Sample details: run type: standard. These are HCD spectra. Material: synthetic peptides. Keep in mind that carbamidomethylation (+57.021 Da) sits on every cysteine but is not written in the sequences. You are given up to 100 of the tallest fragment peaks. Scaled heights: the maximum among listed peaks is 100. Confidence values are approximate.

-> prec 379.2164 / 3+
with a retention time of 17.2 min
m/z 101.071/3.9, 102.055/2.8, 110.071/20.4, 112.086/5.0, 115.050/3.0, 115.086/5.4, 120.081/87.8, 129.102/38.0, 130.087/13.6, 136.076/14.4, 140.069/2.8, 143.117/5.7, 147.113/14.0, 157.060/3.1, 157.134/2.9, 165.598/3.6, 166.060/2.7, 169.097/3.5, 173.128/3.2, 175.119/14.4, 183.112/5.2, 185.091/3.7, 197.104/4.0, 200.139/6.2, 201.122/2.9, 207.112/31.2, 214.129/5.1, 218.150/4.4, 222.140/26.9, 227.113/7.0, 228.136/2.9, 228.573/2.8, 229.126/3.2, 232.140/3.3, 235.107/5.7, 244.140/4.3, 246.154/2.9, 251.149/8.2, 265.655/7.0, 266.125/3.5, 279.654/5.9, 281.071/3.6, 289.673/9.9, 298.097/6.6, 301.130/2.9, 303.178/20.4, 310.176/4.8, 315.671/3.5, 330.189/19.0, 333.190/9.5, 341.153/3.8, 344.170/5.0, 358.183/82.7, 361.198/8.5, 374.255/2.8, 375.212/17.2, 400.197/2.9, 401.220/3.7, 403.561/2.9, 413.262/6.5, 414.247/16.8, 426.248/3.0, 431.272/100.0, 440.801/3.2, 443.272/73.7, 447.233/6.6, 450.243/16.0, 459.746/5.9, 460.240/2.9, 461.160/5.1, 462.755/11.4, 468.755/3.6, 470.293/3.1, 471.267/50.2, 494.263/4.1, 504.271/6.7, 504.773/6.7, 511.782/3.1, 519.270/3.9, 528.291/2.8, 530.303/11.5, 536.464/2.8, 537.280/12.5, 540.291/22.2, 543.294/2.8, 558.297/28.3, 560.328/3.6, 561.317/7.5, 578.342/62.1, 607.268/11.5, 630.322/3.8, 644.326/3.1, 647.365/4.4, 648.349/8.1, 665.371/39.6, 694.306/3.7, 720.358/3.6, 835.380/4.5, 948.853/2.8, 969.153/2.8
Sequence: SRGGISFGRAK (confidence 0.99)
Calculated mass: 1134.6258 Da; Precursor error: +1.4 ppm; Cleavages seen: 8 of 10; Observed mass: 1134.627 Da
Interpreted peaks: 112.086 [R-NH3 immonium], 115.050 [internal GG], 120.081 [F immonium], 129.102 [y1-H2O], 130.087 [y1-NH3], 147.113 [y1], 200.139 [y2-H2O], 201.122 [y2-NH3], 207.112 [internal SF-CO], 214.129 [internal RG], 218.150 [y2], 227.113 [b2-NH3], 228.136 [internal GGI], 235.107 [internal SF], 244.140 [b2], 279.654 [b6++], 289.673 [y5++], 330.189 [a4], 333.190 [y6++], 341.153 [b4-NH3], 358.183 [b4], 361.198 [internal FGR], 374.255 [y3], 413.262 [y4-H2O], 414.247 [y4-NH3], 431.272 [y4], 443.272 [a5], 459.746 [b9++], 471.267 [b5], 530.303 [a6], 540.291 [b6-H2O], 558.297 [b6], 561.317 [y5-NH3], 578.342 [y5], 647.365 [y6-H2O], 648.349 [y6-NH3], 665.371 [y6]